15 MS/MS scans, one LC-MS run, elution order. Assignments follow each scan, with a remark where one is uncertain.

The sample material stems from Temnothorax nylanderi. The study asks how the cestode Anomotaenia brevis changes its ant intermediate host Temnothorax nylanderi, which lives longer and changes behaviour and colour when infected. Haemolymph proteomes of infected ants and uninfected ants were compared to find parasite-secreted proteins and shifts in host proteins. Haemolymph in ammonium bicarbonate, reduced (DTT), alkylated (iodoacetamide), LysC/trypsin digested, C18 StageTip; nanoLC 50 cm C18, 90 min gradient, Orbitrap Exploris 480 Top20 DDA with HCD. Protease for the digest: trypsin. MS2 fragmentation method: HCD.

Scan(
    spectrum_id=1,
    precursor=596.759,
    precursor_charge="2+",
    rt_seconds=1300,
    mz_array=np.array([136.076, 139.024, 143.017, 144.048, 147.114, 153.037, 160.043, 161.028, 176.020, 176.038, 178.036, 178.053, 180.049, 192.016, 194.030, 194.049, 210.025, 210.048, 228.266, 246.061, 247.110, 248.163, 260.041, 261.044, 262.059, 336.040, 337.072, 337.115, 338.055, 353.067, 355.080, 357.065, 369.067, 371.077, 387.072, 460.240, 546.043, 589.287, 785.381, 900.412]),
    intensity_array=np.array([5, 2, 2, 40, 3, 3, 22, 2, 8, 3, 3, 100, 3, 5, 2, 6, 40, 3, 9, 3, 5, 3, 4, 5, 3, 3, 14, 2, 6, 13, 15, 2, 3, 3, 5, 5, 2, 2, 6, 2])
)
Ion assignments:
y1 +K	147.114
y2 +T	248.163
y4 +PD	460.240
y7 +PNN	785.381
y8 +D	900.412
immonium Y	136.076
Best hit: EYDPNNPDTK
Estimated probability: 80%
Next best: nothing close

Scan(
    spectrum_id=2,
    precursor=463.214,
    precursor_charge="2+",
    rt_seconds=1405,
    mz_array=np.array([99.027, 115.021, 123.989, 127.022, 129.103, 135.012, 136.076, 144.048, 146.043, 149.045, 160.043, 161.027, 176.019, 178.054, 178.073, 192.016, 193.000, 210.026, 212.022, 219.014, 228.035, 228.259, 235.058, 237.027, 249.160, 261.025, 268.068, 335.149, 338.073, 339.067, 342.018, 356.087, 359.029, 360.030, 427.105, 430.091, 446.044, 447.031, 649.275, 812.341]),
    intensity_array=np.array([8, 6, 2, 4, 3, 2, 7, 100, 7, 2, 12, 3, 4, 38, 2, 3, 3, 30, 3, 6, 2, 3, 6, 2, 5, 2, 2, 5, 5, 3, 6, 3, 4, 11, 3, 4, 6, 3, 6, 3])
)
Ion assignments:
y2 +C[+57.0215]R	335.149
y6	649.275
y7 +Y	812.341
a2	249.160
immonium Y	136.076
Best hit: IYAAGDC[+57.0215]R
Estimated probability: 55%
Next best: nothing close

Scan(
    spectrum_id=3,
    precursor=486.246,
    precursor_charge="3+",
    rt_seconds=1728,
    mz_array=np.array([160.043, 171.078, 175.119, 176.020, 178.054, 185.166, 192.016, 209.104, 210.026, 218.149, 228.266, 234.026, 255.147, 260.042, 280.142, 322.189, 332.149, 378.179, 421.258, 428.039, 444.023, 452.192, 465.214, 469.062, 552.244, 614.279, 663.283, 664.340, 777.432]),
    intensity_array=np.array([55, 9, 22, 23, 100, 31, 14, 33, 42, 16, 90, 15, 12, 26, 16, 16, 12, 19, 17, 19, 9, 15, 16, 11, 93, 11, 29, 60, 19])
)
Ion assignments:
y2 +AK	218.149
y3 +C[+57.0215]	378.179
y4 +S	465.214
y5 +S	552.244
b4	421.258
b7 +AGD	664.340
b8 +L	777.432
y6-NH3	663.283
y6-NH3²⁺	332.149
y12-NH3²⁺	614.279
a2	185.166
internal AHA	280.142
internal IAH	322.189
Best hit: VIAHAGDLQSSC[+57.0215]AK
Estimated probability: 98%
Next best: nothing close

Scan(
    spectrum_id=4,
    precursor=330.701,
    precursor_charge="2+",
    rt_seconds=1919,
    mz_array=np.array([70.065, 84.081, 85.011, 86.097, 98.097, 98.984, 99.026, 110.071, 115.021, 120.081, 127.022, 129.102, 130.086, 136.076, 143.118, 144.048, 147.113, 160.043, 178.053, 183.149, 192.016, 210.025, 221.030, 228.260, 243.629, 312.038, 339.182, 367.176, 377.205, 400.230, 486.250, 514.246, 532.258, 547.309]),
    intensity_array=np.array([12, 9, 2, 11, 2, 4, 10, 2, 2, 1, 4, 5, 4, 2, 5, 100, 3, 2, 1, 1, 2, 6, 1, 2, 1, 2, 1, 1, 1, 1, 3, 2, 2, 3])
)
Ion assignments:
y4	377.205
y6 +GL	547.309
a2	143.118
immonium L/I	86.097
Best hit: LGLALSS
Estimated probability: 20%
Next best: LGLAISS, 20%
Leucine and isoleucine cannot be told apart here.

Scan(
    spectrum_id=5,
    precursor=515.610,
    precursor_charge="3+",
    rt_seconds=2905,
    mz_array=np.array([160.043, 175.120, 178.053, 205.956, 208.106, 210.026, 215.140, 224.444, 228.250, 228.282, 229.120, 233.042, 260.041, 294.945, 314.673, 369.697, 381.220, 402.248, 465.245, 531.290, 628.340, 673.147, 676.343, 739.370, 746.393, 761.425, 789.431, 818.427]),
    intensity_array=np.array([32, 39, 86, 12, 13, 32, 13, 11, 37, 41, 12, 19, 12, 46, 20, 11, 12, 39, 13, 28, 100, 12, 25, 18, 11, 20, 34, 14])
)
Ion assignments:
y1 +R	175.120
y4 +GVA	402.248
y5 +E	531.290
y6 +P	628.340
y6²⁺	314.673
b2 +VE	229.120
b4 +VH	465.245
b7 +GPG	676.343
b8 +I	789.431
y7-NH3	739.370
y7-H2O²⁺	369.697
Best hit: VEVHGPGIQPEGVAR
Estimated probability: 98%
Next best: nothing close

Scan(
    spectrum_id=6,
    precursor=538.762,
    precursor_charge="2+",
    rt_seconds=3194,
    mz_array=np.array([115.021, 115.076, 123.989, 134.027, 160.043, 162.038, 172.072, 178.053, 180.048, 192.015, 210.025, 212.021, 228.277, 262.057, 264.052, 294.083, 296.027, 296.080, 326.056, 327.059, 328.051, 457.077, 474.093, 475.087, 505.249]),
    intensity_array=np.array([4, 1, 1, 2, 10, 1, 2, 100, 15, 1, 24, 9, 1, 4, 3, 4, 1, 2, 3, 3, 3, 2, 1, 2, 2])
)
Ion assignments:
y4	505.249
b2 +GN	172.072
Best hit: GNIWTPTC[+57.0215]K
Estimated probability: 40%
Next best: nothing close

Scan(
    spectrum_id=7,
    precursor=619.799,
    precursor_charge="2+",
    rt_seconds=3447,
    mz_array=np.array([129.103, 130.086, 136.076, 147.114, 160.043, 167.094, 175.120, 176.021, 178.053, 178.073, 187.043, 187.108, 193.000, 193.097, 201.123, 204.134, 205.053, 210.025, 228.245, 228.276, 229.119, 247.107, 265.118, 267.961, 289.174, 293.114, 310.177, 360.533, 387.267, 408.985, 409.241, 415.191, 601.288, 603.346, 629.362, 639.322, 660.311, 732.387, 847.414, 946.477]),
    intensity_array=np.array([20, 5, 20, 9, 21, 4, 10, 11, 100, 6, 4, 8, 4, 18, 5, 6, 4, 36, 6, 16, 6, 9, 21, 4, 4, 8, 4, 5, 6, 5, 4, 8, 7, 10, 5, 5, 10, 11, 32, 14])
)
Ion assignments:
y1 +R	175.120
y3 +IV	387.267
y5 +TD	603.346
y6 +E	732.387
y7 +D	847.414
y8 +V	946.477
b2 +EY	293.114
a2	265.118
immonium Y	136.076
Best hit: EYVDETDIVR
Estimated probability: 95%
Next best: nothing close

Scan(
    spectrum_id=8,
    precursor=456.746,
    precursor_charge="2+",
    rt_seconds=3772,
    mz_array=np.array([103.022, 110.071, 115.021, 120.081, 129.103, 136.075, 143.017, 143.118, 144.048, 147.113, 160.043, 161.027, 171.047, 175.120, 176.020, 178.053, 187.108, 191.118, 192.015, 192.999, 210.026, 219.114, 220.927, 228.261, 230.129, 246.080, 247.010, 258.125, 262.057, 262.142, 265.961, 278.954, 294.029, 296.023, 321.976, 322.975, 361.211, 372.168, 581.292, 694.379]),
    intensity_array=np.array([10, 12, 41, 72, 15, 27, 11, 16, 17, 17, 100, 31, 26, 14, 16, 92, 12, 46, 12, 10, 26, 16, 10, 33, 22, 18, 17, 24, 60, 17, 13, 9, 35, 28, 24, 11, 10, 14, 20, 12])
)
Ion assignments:
y1 +K	147.113
y2 +D	262.142
y3 +V	361.211
y5 +GY	581.292
y6 +L	694.379
b2 +AF	219.114
y1-H2O	129.103
a2	191.118
immonium F	120.081
immonium Y	136.075
Best hit: AFLGYVDK
Estimated probability: 80%
Next best: nothing close

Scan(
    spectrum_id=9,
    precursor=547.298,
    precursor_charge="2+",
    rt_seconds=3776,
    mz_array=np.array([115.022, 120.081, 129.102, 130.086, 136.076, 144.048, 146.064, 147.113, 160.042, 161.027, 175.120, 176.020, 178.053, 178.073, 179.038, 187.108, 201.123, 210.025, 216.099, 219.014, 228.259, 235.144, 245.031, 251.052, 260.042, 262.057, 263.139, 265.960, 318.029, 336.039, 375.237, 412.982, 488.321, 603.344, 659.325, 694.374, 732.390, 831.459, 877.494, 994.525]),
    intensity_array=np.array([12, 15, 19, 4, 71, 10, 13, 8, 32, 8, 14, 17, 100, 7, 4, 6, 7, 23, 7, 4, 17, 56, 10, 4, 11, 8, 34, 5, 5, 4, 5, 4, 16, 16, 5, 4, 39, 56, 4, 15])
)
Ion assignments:
y1 +R	175.120
y3 +TV	375.237
y4 +I	488.321
y5 +D	603.344
y6 +E	732.390
y7 +V	831.459
y8 +Y	994.525
b2 +VY	263.139
a2	235.144
internal TV	201.123
immonium Y	136.076
Best hit: VYVEDITVR
Estimated probability: 99%
Next best: nothing close

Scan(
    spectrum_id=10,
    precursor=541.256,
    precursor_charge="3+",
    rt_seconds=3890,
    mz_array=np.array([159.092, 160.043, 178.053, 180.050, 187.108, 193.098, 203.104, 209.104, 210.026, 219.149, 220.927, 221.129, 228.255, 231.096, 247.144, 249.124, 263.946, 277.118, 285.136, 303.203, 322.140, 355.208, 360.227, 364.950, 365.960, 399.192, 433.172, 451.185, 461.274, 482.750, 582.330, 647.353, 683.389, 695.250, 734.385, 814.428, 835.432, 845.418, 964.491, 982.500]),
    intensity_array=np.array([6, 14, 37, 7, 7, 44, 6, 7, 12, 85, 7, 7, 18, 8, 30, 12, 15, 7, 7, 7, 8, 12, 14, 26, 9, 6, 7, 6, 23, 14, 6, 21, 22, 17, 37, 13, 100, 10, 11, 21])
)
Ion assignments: none made
Best hit: no confident match

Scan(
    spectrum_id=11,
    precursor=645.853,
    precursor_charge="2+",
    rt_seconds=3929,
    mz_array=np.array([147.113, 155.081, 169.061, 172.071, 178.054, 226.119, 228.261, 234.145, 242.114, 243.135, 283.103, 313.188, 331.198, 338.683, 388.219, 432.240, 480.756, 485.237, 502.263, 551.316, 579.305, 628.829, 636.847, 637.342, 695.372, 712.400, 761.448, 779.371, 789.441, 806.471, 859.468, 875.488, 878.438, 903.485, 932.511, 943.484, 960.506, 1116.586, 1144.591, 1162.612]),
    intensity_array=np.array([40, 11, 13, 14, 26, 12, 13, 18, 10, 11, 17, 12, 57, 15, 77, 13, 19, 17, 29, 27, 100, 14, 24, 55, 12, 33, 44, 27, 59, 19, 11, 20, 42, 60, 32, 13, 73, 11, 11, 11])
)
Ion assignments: none made
Best hit: none found

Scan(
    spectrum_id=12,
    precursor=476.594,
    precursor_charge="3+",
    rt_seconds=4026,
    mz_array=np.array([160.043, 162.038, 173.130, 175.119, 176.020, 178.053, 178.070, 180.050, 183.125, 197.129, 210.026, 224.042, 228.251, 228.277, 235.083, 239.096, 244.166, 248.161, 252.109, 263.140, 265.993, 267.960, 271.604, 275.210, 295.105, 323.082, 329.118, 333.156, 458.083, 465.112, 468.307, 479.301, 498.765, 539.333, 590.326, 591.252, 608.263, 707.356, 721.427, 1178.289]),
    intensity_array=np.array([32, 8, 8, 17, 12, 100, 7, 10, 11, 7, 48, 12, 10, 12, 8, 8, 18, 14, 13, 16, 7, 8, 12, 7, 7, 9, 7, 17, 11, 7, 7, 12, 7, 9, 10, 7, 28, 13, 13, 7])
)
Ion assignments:
y2 +KK	275.210
y4 +GF	479.301
y6 +LE	721.427
b2 +NH	252.109
b6	707.356
y5-H2O	590.326
b2-NH3	235.083
b5-NH3	591.252
Best hit: NHLQDVLEGFKK
Estimated probability: 85%
Next best: nothing close

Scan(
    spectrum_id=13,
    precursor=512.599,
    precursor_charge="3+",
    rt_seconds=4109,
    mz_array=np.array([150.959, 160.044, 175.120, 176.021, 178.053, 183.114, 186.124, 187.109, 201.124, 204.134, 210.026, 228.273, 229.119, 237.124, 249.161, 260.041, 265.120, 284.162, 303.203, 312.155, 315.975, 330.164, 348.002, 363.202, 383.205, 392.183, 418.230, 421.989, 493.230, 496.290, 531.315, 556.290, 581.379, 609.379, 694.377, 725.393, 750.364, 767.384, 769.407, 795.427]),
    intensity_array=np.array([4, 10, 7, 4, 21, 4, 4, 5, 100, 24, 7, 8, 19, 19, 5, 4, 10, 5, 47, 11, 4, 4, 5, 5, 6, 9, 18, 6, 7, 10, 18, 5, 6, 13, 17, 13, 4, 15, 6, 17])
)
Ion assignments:
y1 +R	175.120
y4 +YAF	556.290
y6 +PN	767.384
b3 +RPE	383.205
b4 +I	496.290
b5 +L	609.379
b6 +C[+57.0215]	769.407
y6-NH3	750.364
a5	581.379
Best hit: RPEILC[+57.0215]PNYAFR
Estimated probability: 90%
Next best: nothing close

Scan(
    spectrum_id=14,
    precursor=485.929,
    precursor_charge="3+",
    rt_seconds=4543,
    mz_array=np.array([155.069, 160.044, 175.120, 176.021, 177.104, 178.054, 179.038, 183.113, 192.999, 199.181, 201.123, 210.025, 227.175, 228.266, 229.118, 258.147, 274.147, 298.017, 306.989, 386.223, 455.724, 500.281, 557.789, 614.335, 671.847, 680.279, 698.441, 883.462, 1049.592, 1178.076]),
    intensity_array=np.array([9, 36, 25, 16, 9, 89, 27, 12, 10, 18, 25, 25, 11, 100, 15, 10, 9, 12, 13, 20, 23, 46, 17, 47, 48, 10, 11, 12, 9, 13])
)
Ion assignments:
y1 +R	175.120
y6²⁺	386.223
y8²⁺ +VE	500.281
y9²⁺ +D	557.789
y10²⁺ +L	614.335
y11²⁺ +D	671.847
b2 +LD	229.118
y7-NH3	883.462
a2	201.123
Best hit: LDLDVEGFVHRR
Estimated probability: 99%
Next best: nothing close

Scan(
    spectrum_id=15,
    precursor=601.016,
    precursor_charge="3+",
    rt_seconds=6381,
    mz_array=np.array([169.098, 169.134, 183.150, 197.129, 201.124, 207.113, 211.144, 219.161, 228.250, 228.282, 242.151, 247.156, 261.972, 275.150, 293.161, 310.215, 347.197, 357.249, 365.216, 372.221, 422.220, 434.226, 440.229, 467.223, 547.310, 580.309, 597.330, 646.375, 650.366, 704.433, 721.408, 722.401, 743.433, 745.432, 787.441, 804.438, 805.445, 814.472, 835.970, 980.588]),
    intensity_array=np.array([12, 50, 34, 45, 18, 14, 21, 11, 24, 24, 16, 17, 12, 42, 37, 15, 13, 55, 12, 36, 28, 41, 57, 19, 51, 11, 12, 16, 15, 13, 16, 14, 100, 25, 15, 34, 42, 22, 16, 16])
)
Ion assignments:
y3 +PIK	357.249
y6 +FSL	704.433
y8 +YL	980.588
b2 +IQ	242.151
y14-NH3²⁺	835.970
b7-NH3	804.438
Best hit: IQSLEHIYLFSLPIK
Estimated probability: 45%
Next best: nothing close